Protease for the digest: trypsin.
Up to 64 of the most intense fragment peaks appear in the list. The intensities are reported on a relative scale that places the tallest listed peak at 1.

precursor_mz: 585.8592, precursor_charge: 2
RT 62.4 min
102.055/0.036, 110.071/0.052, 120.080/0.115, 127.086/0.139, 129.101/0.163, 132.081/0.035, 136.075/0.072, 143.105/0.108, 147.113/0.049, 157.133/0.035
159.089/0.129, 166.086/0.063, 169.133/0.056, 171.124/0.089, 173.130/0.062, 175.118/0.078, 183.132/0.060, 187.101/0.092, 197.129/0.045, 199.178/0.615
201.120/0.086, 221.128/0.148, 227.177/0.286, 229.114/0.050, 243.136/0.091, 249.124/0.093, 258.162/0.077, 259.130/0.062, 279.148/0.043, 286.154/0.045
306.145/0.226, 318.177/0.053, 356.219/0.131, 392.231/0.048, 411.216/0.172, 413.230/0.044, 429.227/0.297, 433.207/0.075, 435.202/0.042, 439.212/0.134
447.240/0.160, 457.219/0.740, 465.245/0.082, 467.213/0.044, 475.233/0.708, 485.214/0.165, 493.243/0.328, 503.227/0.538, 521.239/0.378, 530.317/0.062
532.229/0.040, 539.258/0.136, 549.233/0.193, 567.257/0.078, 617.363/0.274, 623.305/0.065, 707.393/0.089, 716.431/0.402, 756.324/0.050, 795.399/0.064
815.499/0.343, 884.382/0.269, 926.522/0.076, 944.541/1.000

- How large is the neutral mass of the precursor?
  A neutral mass of 1169.704 Da follows from (m/z − 1.00728) × 2.

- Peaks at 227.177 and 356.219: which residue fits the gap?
  Observed 129.042, residue mass 129.043, matched to glutamate (E).

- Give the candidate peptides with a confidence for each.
  LIEVVSELLR
Confidence in the match: confident

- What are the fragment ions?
  immonium E = 102.06; y1 = 175.12; a2 = 199.18; b2 = 227.18; b3 = 356.22; y5 = 617.36; y6 = 716.43; y7 = 815.50; y8 = 944.54